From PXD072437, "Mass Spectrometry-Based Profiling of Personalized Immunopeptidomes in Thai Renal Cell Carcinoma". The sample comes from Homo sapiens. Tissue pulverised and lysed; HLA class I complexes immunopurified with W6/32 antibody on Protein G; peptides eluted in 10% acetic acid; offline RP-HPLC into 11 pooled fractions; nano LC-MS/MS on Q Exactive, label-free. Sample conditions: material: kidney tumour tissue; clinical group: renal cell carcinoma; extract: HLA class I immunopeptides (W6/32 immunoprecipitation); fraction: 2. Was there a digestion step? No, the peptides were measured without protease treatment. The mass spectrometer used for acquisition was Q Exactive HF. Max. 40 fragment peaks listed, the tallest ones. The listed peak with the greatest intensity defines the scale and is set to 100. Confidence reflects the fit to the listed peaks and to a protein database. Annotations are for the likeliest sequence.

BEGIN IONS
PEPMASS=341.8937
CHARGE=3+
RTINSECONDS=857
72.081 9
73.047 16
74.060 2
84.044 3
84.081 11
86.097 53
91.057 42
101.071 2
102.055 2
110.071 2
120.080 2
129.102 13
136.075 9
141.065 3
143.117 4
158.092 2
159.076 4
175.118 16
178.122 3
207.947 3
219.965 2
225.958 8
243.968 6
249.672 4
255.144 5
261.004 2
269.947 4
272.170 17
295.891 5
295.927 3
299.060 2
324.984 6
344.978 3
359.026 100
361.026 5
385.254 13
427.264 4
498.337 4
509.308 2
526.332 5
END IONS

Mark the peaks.
y1 +R = 175.118; y2 +P = 272.170; y3 +I = 385.254; y4 +I = 498.337; y4(2+) = 249.672; b4 = 427.264; b5 +V = 526.332; y1-17 = 158.092; y2-17 = 255.144; b5-17 = 509.308; a2 = 143.117; immonium V = 72.081; immonium Q-17 = 84.044; immonium K-17 = 84.081; immonium L/I = 86.097; immonium Q = 101.071

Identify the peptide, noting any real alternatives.
GLKQVIIPR
Est. probability: 99%